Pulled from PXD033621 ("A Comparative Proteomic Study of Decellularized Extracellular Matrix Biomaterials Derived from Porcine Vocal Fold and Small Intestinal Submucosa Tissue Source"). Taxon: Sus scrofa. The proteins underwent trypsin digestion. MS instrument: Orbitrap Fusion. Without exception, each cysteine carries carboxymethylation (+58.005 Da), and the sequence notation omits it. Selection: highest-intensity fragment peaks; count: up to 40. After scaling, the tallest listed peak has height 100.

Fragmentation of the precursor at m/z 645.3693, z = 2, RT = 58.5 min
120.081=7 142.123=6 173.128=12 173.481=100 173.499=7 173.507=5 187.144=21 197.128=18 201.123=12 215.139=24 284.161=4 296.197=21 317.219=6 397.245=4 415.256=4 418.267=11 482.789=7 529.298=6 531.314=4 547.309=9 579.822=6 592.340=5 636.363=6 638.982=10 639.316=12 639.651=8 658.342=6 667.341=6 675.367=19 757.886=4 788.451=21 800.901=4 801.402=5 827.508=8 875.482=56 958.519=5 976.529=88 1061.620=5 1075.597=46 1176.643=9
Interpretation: LTVTSLQETGLK (prob. 99%)
Modified residues: none | Formula: C56H100N14O20 | Calculated mass: 1288.7238 Da | Mass error: +0.2 ppm | Intensity explained: 67% | Backbone bonds with an ion: 9 of 11 | Residues whose order the peaks leave open: G10-K12
Peaks accounted for: y3 317.219 | y4 418.267 | y5 547.309 | y6 675.367 | y7 788.451 | y8 875.482 | y9 976.529 | y10 1075.597 | y11 1176.643 | b2 215.139 | b4 415.256 | y5-H2O 529.298 | y6-NH3 658.342 | y9-H2O 958.519 | y11-H2O(2+) 579.822 | b2-H2O 197.128 | b3-H2O 296.197 | b4-H2O 397.245 | a2 187.144 | p-H2O(2+) 636.363 | int. TV-CO 173.128 | int. TV 201.123